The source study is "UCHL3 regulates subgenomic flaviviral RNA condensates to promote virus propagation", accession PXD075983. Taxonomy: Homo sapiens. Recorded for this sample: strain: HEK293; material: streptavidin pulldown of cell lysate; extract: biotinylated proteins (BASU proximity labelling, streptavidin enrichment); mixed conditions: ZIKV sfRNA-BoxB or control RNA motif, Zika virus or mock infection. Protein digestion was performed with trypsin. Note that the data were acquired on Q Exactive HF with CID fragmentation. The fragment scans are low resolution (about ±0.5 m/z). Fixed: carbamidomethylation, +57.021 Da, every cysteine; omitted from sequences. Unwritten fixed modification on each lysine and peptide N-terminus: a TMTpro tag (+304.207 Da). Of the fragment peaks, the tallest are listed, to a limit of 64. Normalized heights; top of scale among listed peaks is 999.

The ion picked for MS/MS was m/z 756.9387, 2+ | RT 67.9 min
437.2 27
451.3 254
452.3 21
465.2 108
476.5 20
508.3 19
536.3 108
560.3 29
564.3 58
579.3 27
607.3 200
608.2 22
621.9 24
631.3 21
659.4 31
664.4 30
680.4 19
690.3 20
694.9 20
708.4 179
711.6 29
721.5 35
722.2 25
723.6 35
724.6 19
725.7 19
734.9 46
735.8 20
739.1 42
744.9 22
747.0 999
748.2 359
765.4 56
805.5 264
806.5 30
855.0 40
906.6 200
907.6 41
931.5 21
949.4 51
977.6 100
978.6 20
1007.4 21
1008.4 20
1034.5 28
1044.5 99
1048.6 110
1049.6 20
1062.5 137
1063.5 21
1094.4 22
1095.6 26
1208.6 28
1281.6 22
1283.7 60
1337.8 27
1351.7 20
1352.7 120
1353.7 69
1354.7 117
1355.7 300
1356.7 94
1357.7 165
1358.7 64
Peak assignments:
437.2,a1
451.3,y1
452.3,y1 13C
465.2,b1
508.3,a2
536.3,b2
564.3,y2
579.3,a3
607.3,b3
608.2,b3 13C
690.3,b4-H2O
708.4,b4
765.4,b5
805.5,y5
806.5,y5 13C
906.6,y6
907.6,y6 13C
931.5,b7-H2O
949.4,b7
977.6,y7
978.6,y7 13C
1034.5,a8
1044.5,b8-H2O
1048.6,y8
1049.6,y8 13C
1062.5,b8
1063.5,b8 13C
Top hit: CAATGPSIK
Chance of being right: 99%
Next best: -
Modifications: only the fixed ones
Molecular formula: C53[13C]14H115N13[15N]4O19S
Calculated mass: 1511.8627 Da
Error: +0.1 ppm
Share of listed intensity explained: 42%
Bonds covered: 7 of 8
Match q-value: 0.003
Source protein: Small ribosomal subunit protein RACK1 (RACK1, P63244)
Residues: 249-257
Cleavage: one end was not made by the enzyme